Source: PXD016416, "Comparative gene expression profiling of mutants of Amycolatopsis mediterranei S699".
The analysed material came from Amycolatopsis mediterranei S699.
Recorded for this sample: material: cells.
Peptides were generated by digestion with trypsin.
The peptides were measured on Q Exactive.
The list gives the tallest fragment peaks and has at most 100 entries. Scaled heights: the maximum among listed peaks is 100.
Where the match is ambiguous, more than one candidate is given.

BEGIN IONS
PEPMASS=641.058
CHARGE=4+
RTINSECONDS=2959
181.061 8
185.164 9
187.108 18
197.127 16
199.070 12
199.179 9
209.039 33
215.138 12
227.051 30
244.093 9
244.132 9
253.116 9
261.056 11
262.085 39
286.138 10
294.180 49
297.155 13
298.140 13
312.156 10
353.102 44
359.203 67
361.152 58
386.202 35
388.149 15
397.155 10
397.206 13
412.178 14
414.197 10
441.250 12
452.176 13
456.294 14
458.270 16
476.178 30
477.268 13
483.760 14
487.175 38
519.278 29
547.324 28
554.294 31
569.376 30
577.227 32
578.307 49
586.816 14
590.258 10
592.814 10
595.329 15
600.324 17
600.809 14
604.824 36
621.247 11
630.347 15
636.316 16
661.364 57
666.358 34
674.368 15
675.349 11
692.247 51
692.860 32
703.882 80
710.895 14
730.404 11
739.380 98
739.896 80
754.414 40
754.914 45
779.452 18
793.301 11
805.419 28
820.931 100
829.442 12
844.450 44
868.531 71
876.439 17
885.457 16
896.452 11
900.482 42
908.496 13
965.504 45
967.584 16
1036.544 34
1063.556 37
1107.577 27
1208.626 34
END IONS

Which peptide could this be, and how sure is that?
M[Oxidation]NVDTDTQYAFTRPIVDHFFK
Est. probability: 0.99

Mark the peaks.
y2 +FK at 294.180, y3 +F at 441.250, y4 +H at 578.307, y10²⁺ at 630.347, y11²⁺ +F at 703.882, y13²⁺ +YA at 820.931, b2 +M[Oxidation]N at 262.085, b3 +V at 361.152, b4 +D at 476.178, b5 +T at 577.227, b6 +D at 692.247, b7 +T at 793.301, y14-NH3²⁺ at 876.439, b3-CH4SO at 297.155, b4-CH4SO at 412.178